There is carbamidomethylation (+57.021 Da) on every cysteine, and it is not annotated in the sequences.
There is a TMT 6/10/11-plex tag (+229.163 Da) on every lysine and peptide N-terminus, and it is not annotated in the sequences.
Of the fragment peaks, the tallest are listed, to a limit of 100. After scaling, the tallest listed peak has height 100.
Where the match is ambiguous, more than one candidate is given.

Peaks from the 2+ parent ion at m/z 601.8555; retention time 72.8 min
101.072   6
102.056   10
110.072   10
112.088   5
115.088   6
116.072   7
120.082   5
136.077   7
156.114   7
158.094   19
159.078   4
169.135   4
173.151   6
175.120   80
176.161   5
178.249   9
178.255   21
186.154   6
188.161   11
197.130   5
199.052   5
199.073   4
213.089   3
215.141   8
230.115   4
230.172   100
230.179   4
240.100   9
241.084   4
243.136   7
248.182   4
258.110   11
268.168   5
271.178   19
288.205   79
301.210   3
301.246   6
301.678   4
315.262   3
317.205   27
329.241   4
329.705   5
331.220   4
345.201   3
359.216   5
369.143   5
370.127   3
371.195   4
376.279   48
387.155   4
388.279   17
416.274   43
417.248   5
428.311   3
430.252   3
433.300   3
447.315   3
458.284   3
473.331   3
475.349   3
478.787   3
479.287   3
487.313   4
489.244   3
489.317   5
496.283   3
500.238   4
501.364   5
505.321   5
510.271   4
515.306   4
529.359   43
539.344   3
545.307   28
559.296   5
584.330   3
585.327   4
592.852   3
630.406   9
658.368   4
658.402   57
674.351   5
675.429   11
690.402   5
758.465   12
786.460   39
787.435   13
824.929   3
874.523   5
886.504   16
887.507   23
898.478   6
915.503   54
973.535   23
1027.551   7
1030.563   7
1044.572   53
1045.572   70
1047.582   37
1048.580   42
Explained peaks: 101.072 Imm-Q, 102.056 Imm-E, 112.088 Imm-R-NH3, 158.094 y1-NH3, 175.120 y1, 215.141 int LE-CO, 230.115 int EQ-CO, 230.172 tag ion, 240.100 int EQ-H2O, 243.136 int LE, 258.110 int EQ, 271.178 y2-NH3, 288.205 y2, 317.205 b1, 369.143 int EQE-H2O, 371.195 int LEQ, 387.155 int EQE, 388.279 a2, 416.274 b2, 417.248 y3, 500.238 int LEQE, 501.364 a3, 529.359 b3, 545.307 y4, 592.852 p-H2O^2, 630.406 a4, 658.402 b4, 674.351 y5, 758.465 a5, 786.460 b5, 787.435 y6, 886.504 y7, 887.507 a6, 898.478 b6-NH3, 915.503 b6
Plausible peptides:
* SVLEQEIR (prob. 0.99)
Mods: only the fixed ones
Elemental formula: C49[13C]4H92N13[15N]O17
Monoisotopic mass: 1201.6869 Da
Error: +7.9 ppm
Matched intensity: 58%
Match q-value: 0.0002
Protein match: Glyoxylate/hydroxypyruvate reductase B (Dhaf_2820, B8FXC5)
Taxon: Desulfitobacterium hafniense
Order not fixed by the main ion series: none

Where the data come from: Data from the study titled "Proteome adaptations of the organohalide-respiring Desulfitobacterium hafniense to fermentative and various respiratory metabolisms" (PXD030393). Taxonomy: Desulfitobacterium hafniense DCB-2. Sample conditions: strain: DCB-2; material: cells; extract: OFF-Gel peptide fraction; fraction: 01. Enzyme: trypsin. How were the spectra acquired? On Orbitrap Fusion Lumos, using HCD.